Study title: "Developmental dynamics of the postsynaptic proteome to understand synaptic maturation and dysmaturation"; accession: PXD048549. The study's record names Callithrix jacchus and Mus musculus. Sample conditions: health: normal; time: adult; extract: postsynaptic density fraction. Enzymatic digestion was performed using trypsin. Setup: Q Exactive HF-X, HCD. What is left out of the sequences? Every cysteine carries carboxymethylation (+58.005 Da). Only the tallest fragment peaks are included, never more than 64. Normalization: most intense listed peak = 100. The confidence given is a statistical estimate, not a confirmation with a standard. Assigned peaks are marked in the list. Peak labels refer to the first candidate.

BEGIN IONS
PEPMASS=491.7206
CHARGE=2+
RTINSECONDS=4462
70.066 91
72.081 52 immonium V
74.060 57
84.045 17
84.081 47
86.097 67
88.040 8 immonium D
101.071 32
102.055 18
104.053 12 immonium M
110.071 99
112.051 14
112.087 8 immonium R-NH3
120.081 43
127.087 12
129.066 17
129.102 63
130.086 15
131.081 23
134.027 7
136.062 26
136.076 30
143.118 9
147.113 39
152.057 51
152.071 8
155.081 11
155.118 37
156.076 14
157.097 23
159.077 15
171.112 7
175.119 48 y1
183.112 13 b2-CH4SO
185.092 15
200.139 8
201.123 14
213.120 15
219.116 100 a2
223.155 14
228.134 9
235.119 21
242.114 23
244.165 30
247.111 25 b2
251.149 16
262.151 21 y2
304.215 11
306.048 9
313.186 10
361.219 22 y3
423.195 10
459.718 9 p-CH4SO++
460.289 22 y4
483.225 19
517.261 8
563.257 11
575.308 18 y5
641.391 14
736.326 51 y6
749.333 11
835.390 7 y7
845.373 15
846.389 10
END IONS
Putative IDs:
#1 M[+15.9949]VCDVVSR [0.99]
PTMs: oxidation on M1; Chemical formula: C38H67N11O15S2; Residues the ladder does not order: none